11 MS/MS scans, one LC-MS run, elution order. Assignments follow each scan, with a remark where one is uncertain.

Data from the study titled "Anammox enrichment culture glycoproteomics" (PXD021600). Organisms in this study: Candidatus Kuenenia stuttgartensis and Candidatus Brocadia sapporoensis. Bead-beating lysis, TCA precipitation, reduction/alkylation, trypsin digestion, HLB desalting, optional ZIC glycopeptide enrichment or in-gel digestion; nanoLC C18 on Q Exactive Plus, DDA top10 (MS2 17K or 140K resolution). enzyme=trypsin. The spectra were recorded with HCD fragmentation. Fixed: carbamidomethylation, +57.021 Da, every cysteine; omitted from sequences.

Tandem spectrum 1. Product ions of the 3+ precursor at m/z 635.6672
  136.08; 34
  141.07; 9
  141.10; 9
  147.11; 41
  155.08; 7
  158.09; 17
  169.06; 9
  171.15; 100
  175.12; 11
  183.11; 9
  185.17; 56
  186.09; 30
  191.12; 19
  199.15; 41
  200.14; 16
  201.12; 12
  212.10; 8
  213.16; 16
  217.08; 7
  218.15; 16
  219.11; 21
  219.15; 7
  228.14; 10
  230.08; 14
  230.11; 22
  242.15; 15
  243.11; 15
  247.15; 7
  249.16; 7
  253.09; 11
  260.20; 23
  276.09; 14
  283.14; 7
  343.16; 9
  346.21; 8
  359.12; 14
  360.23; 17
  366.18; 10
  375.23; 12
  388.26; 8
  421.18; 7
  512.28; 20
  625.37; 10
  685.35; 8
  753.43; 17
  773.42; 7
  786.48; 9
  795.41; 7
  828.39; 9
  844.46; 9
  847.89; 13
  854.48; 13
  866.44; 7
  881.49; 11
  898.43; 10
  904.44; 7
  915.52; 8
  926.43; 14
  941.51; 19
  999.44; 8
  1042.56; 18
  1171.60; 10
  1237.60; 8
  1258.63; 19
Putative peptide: VVFATQSETSTGALHDIK via the M+1 peak (prob. 0.99)
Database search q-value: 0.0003
Protein: Serine-pyruvate aminotransferase (aspAT, Q1PXR8)
Position in protein: 132-149
Fragment annotation: 147.11 -> y(1)+; 171.15 -> a(2)+; 199.15 -> b(2)+; 212.10 -> internal TGA-H2O; 230.11 -> internal TGA; 242.15 -> internal GAL; 260.20 -> y(2)+; 346.21 -> b(3)+; 366.18 -> internal LHD; 375.23 -> y(3)+; 512.28 -> y(4)+; 625.37 -> y(5)+; 753.43 -> y(7)+; 854.48 -> y(8)+; 941.51 -> y(9)+; 1042.56 -> y(10)+; 1171.60 -> y(11)+; 1258.63 -> y(12)+

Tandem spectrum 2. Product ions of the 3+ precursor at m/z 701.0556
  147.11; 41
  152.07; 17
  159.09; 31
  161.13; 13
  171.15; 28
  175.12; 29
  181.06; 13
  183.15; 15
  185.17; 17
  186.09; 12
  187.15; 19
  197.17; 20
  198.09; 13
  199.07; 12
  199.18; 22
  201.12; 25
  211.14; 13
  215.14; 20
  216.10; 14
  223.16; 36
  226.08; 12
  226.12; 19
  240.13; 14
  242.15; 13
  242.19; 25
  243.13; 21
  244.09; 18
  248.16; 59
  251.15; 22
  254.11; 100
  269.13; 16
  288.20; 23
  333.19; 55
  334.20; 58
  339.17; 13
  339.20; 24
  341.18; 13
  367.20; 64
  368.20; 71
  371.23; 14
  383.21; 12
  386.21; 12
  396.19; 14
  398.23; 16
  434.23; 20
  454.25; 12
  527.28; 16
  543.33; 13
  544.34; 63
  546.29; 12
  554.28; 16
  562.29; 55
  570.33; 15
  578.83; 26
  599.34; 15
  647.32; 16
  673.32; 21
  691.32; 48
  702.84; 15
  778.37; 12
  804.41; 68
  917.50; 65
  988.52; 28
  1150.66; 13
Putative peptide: KIEIDKENTIIIEGAGESK(+14.02) (prob. 0.45); or KIEIDKENTIIIEGAGE(+14.02)SK (prob. 0.15)
Positional isomers that this scan does not fully resolve.
Fragment annotation for the first candidate: 161.13 -> y(1)+; 186.09 -> internal GAG; 242.19 -> b(2)+; 248.16 -> y(2)+; 371.23 -> b(3)+; 434.23 -> y(4)+; 527.28 -> b(9)-H2O++; 562.29 -> y(6)+; 599.34 -> b(5)+; 673.32 -> y(7)-H2O+; 691.32 -> y(7)+; 804.41 -> y(8)+; 917.50 -> y(9)+

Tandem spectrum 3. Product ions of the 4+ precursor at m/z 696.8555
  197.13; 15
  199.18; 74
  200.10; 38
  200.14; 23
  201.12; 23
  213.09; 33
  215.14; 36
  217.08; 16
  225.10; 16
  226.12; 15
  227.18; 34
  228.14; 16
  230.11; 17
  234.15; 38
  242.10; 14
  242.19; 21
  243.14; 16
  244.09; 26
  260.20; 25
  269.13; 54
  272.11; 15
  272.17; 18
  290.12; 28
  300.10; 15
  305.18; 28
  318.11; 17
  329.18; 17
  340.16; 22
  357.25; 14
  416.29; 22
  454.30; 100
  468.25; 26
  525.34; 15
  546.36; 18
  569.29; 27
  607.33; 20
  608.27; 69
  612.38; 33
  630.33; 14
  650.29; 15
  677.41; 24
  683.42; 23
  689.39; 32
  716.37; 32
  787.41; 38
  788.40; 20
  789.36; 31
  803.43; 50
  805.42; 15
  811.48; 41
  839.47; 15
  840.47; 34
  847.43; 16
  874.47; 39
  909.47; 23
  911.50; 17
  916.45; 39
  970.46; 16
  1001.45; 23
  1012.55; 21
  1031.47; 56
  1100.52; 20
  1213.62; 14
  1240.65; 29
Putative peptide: KANLSDCPDVSEEAKNTLGAASAPPIK via the M+1 peak (prob. 0.80); or KANLSDCPDVSEEAKN(+0.98)TLGAASAPPIK (prob. 0.05)
A deamidated peptide is hard to tell from a heavier isotope of the unmodified one.
Fragment annotation for the first candidate: 200.14 -> b(2)+; 242.19 -> y(2)-H2O+; 260.20 -> y(2)+; 357.25 -> y(3)+; 454.30 -> y(4)+; 525.34 -> y(5)+; 612.38 -> y(6)+; 650.29 -> b(12)-NH3++; 683.42 -> y(7)+; 789.36 -> b(7)+; 811.48 -> y(9)+; 1001.45 -> b(9)+; 1100.52 -> b(10)+

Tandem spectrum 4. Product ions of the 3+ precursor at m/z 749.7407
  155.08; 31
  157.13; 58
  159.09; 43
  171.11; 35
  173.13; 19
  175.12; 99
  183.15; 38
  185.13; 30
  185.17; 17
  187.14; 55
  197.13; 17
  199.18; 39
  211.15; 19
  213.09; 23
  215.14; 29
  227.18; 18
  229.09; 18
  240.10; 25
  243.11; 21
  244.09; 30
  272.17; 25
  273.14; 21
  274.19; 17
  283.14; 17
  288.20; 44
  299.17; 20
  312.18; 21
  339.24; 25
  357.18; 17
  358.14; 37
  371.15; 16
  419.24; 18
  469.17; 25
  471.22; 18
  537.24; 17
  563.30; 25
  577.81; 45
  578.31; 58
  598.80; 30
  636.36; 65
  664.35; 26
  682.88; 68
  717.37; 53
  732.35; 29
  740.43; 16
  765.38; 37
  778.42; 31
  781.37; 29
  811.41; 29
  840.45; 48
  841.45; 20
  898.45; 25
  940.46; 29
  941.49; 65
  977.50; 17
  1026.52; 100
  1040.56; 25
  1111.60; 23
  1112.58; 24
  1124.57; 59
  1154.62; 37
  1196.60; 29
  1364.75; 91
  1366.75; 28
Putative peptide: GIQNNEIIPIKGEGFPNIHR via the M+1 peak (prob. 0.35); or GIQN(+0.98)NEIIPIKGEGFPNIHR (prob. 0.30); or GIQNN(+0.98)EIIPIKGEGFPNIHR (prob. 0.20)
A deamidated peptide is hard to tell from a heavier isotope of the unmodified one.
Fragment annotation for the first candidate: 171.11 -> b(2)+; 175.12 -> y(1)+; 244.09 -> internal GEG; 299.17 -> b(3)+; 312.18 -> y(2)+; 339.24 -> internal PIK; 357.18 -> internal NEI; 358.14 -> internal NNE; 471.22 -> internal NNEI; 577.81 -> y(10)++; 578.31 -> y(10)++ 13C; 636.36 -> y(5)+; 682.88 -> y(12)++; 840.45 -> y(7)+; 1026.52 -> y(9)+; 1154.62 -> y(10)+; 1364.75 -> y(12)+

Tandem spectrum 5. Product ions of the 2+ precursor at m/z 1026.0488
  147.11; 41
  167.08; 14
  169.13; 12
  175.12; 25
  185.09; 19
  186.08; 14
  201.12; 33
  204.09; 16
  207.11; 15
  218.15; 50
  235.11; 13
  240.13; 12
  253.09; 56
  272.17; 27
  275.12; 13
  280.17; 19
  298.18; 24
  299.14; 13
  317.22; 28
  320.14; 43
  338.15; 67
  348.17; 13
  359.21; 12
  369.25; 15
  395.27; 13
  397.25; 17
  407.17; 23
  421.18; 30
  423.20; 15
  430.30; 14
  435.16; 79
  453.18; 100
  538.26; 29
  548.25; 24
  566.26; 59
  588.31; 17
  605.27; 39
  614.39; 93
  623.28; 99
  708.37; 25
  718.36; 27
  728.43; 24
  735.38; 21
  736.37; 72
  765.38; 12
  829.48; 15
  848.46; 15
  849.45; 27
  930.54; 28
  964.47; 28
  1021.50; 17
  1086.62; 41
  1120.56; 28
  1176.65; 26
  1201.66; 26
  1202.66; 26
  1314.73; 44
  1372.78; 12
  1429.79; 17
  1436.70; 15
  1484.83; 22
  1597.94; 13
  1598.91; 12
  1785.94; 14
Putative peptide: EAHDLGILDGVTTNPSLVAK via the M+1 peak (prob. 0.99)
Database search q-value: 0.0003
Protein: Probable transaldolase (fsaA, Q1Q794)
Position in protein: 15-34
Fragment annotation: 147.11 -> y(1)+; 167.08 -> internal PS-H2O; 185.09 -> internal PS; 201.12 -> y(2)-NH3+; 218.15 -> y(2)+; 253.09 -> internal HD; 280.17 -> internal PSL-H2O; 298.18 -> internal PSL; 299.14 -> internal NPS; 317.22 -> y(3)+; 320.14 -> b(3)-H2O+; 338.15 -> b(3)+; 397.25 -> internal PSLV; 423.20 -> internal HDLG; 430.30 -> y(4)+; 435.16 -> b(4)-H2O+; 453.18 -> b(4)+; 538.26 -> a(5)+; 548.25 -> b(5)-H2O+; 566.26 -> b(5)+; 605.27 -> b(6)-H2O+; 614.39 -> y(6)+; 623.28 -> b(6)+; 708.37 -> a(7)+; 718.36 -> b(7)-H2O+; 728.43 -> y(7)+; 736.37 -> b(7)+; 829.48 -> y(8)+; 848.46 -> y(17)-NH3++; 849.45 -> b(8)+; 964.47 -> b(9)+; 1021.50 -> b(10)+; 1086.62 -> y(11)+; 1120.56 -> b(11)+; 1201.66 -> y(12)+; 1202.66 -> y(12)+ 13C; 1314.73 -> y(13)+; 1436.70 -> b(14)+; 1484.83 -> y(15)+; 1597.94 -> y(16)+

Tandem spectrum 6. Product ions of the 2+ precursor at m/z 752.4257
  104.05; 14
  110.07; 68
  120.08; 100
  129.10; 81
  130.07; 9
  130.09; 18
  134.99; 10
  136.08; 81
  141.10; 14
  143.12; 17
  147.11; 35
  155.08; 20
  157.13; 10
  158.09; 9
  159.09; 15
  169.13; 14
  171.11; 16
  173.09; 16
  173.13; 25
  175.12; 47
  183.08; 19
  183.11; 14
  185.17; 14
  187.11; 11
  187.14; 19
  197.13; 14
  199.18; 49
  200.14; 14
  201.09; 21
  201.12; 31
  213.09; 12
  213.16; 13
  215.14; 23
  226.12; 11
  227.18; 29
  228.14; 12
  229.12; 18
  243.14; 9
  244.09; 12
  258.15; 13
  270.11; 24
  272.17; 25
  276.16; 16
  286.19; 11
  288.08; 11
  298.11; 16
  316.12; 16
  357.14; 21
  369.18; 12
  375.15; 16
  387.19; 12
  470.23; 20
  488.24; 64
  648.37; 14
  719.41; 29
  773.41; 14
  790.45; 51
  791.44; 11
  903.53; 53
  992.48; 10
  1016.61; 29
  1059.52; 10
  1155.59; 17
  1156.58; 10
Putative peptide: unidentified

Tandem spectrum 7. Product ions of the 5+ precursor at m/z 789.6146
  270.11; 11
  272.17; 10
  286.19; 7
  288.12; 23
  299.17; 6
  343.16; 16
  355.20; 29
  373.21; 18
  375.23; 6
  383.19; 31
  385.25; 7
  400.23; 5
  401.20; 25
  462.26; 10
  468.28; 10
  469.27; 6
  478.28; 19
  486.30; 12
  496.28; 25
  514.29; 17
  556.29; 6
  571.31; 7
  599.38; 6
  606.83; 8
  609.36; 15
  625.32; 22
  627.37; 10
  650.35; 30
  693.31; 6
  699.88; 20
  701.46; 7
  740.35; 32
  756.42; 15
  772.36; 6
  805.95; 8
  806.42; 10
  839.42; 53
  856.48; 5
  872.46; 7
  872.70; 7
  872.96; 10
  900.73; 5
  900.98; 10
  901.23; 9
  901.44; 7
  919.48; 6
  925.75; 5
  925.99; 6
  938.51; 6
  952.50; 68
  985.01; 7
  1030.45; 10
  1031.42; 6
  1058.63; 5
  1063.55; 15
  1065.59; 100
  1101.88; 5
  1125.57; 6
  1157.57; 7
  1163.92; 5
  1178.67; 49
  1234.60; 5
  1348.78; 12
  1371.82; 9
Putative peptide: NEVINAIGGHHEERPVESVYTVLVSAADAISAGRPGAR via the M+2 peak (prob. 0.80); or NEVIN(+0.98)AIGGHHEERPVESVYTVLVSAADAISAGRPGAR via the M+1 peak (prob. 0.10)
A deamidated peptide is hard to tell from a heavier isotope of the unmodified one.
Protein: Ribonuclease Y (rny, Q1PVG9)
Position in protein: 395-432
Fragment annotation for the first candidate: 343.16 -> b(3)+; 400.23 -> y(4)+; 469.27 -> y(10)-H2O++; 478.28 -> y(10)++; 571.31 -> y(12)++; 606.83 -> y(13)++; 650.35 -> y(14)++; 699.88 -> y(15)++; 756.42 -> y(16)++; 805.95 -> y(17)++; 856.48 -> y(18)++; 1063.55 -> y(31)+++; 1157.57 -> b(21)-H2O++

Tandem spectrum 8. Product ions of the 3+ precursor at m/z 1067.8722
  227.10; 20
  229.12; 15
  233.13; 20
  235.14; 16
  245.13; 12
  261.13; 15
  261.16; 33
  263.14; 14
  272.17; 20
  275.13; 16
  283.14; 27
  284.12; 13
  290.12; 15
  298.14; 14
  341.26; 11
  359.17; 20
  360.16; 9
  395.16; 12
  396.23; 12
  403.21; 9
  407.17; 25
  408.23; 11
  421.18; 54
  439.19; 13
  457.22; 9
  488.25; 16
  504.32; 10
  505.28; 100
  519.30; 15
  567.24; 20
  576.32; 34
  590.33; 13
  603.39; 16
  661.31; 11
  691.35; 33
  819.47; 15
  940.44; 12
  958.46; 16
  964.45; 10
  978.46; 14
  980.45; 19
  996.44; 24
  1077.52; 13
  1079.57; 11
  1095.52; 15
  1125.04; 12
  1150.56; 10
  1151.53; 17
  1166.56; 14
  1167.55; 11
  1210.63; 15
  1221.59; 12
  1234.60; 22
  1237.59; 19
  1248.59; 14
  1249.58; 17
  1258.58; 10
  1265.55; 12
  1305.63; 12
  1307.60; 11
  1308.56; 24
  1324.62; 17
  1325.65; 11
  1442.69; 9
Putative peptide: KIVYVESPYMNWGVGQLAAVSW(+31.99)DAPFNK (prob. 0.85)
Precursor error: +9.6 ppm
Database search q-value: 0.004
Protein: Hydrazine synthase subunit alpha (kuste2861, Q1Q0T2)
Position in protein: 324-351
Fragment annotation: 261.16 -> y(2)+; 284.12 -> internal DAP; 341.26 -> b(3)+; 359.17 -> internal PFN; 408.23 -> y(3)+; 457.22 -> internal NWGV; 488.25 -> y(4)-NH3+; 504.32 -> b(4)+; 505.28 -> y(4)+; 576.32 -> y(5)+; 603.39 -> b(5)+; 691.35 -> y(6)+; 819.47 -> b(7)+; 996.44 -> y(8)+; 1077.52 -> y(9)-H2O+; 1079.57 -> b(9)+; 1095.52 -> y(9)+; 1166.56 -> y(10)+; 1210.63 -> b(10)+; 1237.59 -> y(11)+

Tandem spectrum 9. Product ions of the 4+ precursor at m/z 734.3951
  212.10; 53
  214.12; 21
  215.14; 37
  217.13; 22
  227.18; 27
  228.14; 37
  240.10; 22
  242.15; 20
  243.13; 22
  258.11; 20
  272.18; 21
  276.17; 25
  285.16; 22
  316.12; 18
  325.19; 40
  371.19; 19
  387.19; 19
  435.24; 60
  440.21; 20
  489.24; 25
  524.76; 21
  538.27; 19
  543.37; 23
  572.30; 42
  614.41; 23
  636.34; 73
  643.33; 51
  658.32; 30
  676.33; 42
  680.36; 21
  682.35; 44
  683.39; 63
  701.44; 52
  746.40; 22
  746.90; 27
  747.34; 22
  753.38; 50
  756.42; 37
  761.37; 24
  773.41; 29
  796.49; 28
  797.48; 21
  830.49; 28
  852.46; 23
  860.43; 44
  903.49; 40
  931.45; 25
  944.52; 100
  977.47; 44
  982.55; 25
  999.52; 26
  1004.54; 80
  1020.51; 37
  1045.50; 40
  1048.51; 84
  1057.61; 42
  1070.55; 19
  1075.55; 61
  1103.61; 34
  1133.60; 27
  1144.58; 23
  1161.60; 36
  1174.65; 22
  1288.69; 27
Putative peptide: TRTETSPFGALIEQLNAVTFIAHPYR via the M+2 peak (prob. 0.98)
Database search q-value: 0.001
Fragment annotation: 242.15 -> internal GAL; 285.16 -> internal NAV; 371.19 -> internal IEQ; 387.19 -> b(7)++; 435.24 -> y(3)+; 489.24 -> b(9)++; 524.76 -> b(10)++; 572.30 -> y(4)+; 636.34 -> y(11)-NH3++; 643.33 -> y(5)+; 658.32 -> b(6)-H2O+; 676.33 -> b(6)+; 756.42 -> y(6)+; 903.49 -> y(7)+; 977.47 -> b(9)+; 1004.54 -> y(8)+; 1020.51 -> a(10)+; 1048.51 -> b(10)+; 1103.61 -> y(9)+; 1133.60 -> a(11)+; 1144.58 -> b(11)-NH3+; 1161.60 -> b(11)+; 1174.65 -> y(10)+; 1288.69 -> y(11)+

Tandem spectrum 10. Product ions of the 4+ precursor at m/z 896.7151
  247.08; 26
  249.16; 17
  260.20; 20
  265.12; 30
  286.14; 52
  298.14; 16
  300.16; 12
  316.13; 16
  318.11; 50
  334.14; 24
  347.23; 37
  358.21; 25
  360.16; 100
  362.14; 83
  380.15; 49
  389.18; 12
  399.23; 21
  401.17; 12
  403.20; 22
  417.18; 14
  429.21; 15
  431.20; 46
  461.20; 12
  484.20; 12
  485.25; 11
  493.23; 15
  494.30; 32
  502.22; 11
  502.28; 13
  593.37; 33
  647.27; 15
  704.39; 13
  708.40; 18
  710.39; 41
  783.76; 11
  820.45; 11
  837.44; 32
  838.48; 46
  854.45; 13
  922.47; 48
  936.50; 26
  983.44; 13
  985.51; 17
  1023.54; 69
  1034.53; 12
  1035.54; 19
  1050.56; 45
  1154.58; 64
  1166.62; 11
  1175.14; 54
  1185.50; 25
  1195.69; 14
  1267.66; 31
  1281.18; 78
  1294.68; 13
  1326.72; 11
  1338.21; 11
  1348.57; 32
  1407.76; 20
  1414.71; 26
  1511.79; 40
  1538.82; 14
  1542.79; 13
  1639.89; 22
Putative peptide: LMDAVDTYIPDPVREIDKPFLMSVEDVFSIK via the M+1 peak (prob. 0.99)
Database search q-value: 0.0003
Protein: Elongation factor Tu (tufA, Q1Q123)
Position in protein: 197-227
Fragment annotation: 247.08 -> internal MD; 260.20 -> y(2)+; 265.12 -> internal TY; 286.14 -> internal DAV; 318.11 -> internal MDA; 347.23 -> y(3)+; 358.21 -> internal PFL; 360.16 -> b(3)+; 362.14 -> internal DTY-H2O; 380.15 -> internal DTY; 401.17 -> internal DAVD; 403.20 -> a(4)+; 431.20 -> b(4)+; 493.23 -> internal DTYI; 494.30 -> y(4)+; 593.37 -> y(5)+; 708.40 -> y(6)+; 710.39 -> internal PVREID; 783.76 -> y(20)+++; 820.45 -> y(14)++; 837.44 -> y(7)+; 854.45 -> y(22)+++; 936.50 -> y(8)+; 1023.54 -> y(9)+; 1154.58 -> y(10)+; 1166.62 -> y(20)-NH3++; 1175.14 -> y(20)++; 1267.66 -> y(11)+; 1281.18 -> y(22)++; 1511.79 -> y(13)+; 1639.89 -> y(14)+

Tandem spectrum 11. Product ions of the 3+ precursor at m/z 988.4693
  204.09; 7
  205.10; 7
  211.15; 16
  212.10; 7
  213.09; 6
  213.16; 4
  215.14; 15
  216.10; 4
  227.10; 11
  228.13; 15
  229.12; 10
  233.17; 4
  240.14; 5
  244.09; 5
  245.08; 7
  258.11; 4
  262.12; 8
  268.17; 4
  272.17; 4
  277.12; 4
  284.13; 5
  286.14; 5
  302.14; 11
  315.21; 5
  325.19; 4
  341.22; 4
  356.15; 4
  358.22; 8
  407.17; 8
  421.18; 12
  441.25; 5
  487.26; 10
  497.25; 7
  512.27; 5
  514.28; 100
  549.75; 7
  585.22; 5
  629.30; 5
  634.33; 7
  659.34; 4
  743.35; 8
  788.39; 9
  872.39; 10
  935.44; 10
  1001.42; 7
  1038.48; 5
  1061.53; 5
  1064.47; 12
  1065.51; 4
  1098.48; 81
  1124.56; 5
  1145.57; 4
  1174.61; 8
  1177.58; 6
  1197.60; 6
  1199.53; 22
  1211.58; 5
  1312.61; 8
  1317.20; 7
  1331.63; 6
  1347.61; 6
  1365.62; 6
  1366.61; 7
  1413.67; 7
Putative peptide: TAEPLFEFWDELATLTPEENDPNQR via the M+1 peak (prob. 0.99)
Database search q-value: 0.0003
Protein: Cytochrome c family protein (KsCSTR_29640, Q1Q5N8)
Position in protein: 159-183
Fragment annotation: 211.15 -> internal PL; 212.10 -> internal PN; 213.09 -> internal DP; 215.14 -> internal TL; 216.10 -> internal EN-CO; 227.10 -> internal EP; 244.09 -> internal EN; 245.08 -> internal DE; 277.12 -> internal FE; 284.13 -> b(3)-H2O+; 302.14 -> b(3)+; 358.22 -> internal PLF; 487.26 -> internal EPLF; 497.25 -> y(4)-NH3+; 512.27 -> b(5)+; 514.28 -> y(4)+; 549.75 -> y(9)++; 585.22 -> internal PEEND; 629.30 -> y(5)+; 634.33 -> internal PLFEF; 659.34 -> b(6)+; 743.35 -> y(6)+; 788.39 -> b(7)+; 872.39 -> y(7)+; 935.44 -> b(8)+; 1001.42 -> y(8)+; 1098.48 -> y(9)+; 1199.53 -> y(10)+; 1312.61 -> y(11)+; 1347.61 -> b(11)-H2O+; 1365.62 -> b(11)+; 1413.67 -> y(12)+